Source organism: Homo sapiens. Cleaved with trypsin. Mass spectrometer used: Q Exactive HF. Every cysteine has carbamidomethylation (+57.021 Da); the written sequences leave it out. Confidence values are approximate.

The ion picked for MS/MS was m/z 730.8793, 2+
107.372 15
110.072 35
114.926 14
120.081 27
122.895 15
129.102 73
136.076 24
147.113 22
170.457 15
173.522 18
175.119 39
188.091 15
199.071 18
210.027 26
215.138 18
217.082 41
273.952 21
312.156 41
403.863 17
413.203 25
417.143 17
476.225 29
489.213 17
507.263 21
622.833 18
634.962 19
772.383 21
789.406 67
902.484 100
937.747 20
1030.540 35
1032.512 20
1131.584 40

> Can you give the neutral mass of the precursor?
That works out to 1459.744 Da: (m/z − 1.00728) × 2.

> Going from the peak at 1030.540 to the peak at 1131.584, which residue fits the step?
Peak-to-peak difference 101.044; matches threonine (T), residue mass 101.048.

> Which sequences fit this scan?
DTLTQLNAKWDR (very strong)

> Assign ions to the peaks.
y1	175.119
b2-H2O	199.071
int. TL	215.138
b2	217.082
b3-H2O	312.156
b4-H2O	413.203
y3	476.225
y8-NH3²⁺	507.263
y10²⁺	622.833
y6-NH3	772.383
y6	789.406
y7	902.484
y8	1030.540
y9	1131.584

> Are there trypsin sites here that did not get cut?
1 (after K9).